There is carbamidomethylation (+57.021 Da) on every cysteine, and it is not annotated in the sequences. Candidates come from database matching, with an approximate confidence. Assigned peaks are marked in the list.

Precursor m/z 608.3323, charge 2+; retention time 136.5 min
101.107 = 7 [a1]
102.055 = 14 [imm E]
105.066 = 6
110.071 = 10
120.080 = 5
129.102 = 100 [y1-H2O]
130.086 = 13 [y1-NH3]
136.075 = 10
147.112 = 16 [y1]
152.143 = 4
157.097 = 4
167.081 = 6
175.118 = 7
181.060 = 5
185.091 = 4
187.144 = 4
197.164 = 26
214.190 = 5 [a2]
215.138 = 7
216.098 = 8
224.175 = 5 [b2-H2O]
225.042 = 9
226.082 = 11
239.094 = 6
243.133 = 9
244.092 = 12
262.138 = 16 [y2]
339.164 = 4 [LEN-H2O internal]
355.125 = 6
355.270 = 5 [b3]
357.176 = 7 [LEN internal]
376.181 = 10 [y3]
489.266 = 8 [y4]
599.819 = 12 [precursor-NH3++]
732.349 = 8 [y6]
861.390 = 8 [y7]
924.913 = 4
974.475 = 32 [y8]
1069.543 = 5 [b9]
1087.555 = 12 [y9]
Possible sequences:
1. KILENELNDK (firm)
Chemical formula: C52H90N14O19; Precursor error: -0.5 ppm; Explained intensity: 64%; Precursor neutral mass: 1214.650 Da; Order taken from the database: N5-E6

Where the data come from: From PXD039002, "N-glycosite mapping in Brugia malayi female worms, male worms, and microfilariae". Sampled organism(s): Brugia malayi. The proteins underwent trypsin digestion. The mass spectrometer was Q Exactive.